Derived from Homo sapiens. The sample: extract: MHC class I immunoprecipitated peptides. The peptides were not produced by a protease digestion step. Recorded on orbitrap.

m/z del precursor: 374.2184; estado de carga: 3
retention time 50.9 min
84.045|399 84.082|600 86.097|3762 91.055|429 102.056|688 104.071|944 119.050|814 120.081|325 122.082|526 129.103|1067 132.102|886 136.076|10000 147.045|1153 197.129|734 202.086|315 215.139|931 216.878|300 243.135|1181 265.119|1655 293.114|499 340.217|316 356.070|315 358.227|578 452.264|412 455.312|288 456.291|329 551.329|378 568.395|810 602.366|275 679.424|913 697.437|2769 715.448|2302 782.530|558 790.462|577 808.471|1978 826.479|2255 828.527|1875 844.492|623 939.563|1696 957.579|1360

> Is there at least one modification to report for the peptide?
Nope.

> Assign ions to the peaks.
132.102 y1, 715.448 y6, 358.227 y6 2+, 828.527 y7, 957.579 y8, 293.114 b2, 243.135 y2-H2O, 697.437 y6-H2O, 939.563 y8-H2O, 265.119 a2, 455.312 internal ARVK, 84.045 imm E-H2O, 84.082 imm K-NH3, 86.097 imm L/I, 102.056 imm E, 136.076 imm Y

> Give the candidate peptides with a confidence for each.
YELARVKEI
Confidence: 0.99